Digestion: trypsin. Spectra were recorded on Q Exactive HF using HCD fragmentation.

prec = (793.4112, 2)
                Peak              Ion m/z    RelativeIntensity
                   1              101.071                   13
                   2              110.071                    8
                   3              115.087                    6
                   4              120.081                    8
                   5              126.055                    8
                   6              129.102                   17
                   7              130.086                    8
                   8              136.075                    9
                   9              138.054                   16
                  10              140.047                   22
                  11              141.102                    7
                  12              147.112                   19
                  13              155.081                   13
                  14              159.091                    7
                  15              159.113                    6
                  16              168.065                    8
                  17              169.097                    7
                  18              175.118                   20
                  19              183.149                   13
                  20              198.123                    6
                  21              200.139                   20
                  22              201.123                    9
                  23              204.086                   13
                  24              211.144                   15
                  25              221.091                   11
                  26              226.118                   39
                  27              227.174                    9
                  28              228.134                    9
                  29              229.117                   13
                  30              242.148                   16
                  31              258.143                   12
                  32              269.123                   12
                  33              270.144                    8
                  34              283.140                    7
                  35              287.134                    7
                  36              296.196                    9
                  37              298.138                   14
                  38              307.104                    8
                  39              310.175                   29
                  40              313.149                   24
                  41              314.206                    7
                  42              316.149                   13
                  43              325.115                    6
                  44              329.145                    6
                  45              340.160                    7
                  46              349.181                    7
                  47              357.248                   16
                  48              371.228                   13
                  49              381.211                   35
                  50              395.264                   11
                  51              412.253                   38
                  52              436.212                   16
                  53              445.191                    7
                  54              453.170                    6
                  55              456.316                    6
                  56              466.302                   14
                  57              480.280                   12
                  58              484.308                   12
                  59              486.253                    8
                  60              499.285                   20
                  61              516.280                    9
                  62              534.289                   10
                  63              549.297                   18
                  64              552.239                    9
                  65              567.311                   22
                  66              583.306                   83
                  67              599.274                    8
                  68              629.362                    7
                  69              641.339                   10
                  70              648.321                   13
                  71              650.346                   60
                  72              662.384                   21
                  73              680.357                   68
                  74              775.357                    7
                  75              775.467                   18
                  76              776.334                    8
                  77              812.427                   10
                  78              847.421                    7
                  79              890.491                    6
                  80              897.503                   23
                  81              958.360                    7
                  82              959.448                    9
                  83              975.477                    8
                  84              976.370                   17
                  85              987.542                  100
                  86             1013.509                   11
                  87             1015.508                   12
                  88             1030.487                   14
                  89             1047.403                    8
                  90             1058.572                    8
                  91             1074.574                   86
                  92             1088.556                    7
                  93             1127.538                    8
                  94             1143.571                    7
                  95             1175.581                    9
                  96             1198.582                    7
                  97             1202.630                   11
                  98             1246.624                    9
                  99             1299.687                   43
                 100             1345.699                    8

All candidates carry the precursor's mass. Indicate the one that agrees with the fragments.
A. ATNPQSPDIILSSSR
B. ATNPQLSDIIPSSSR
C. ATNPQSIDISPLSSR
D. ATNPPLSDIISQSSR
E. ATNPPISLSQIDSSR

Choice A (ATNPQSPDIILSSSR). Looking at matched b and y ions, we get 14 for A, 8 for B, 9 for C, 6 for D and 6 for E.

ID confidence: 0.99
Ion assignments:
- 175.118: y1
- 349.181: y3
- 436.212: y4
- 549.297: y5
- 662.384: y6
- 775.467: y7
- 890.491: y8
- 987.542: y9
- 1074.574: y10
- 1202.630: y11
- 1299.687: y12
- 650.346: y12++
- 287.134: b3
- 599.274: b6
- 641.339: y12-H2O++
- 155.081: b2-H2O
- 269.123: b3-H2O
- 296.196: int(ILS-H2O)
- 313.149: int(TNP)
- 314.206: int(ILS)
- 340.160: int(NPQ)
- 101.071: imm Q